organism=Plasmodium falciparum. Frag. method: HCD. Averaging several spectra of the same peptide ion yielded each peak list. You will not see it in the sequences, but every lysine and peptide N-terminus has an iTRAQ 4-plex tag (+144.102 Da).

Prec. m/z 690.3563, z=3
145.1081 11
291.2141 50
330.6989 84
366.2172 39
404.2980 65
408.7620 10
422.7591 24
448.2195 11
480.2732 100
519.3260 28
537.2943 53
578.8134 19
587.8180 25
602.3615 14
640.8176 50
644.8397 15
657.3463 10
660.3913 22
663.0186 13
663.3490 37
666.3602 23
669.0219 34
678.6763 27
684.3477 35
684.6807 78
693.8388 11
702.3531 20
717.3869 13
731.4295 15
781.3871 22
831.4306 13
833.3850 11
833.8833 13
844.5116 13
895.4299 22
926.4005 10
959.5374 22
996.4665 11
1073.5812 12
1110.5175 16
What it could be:
* KQDALDNTNDM(+15.99)DLK 99%
Modifications: oxidation on M11; Elemental formula: C77[13C]9H145N22[15N]3O31S; Calculated monoisotopic mass: 2068.0472 Da; Explained intensity: 85%; Bond coverage: 11 of 13; Taxon: Plasmodium falciparum; Order taken from the database: K1-D3
What each peak is:
b6++	480.2732
b3++	330.6989
prec-NH3+++	684.6807
y2	404.2980
b7++	537.2943
y1	291.2141
b4++	366.2172
prec-H2O+++	684.3477
prec-CH4SO+++	669.0219
y3	519.3260
b8++	587.8180
b5++	422.7591
y4	666.3602
y5	781.3871
b3	660.3913
y6	895.4299
b6	959.5374
b10++	702.3531
b8-H2O++	578.8134
y8	1110.5175
b9++	644.8397
b4	731.4295
y4-CH4SO	602.3615
b5	844.5116
y5-CH4SO	717.3869
y6-CH4SO	831.4306
b12++ M+1	833.8833
b7	1073.5812
b12++	833.3850
tag ion	145.1081
y6++	448.2195
b10-NH3++	693.8388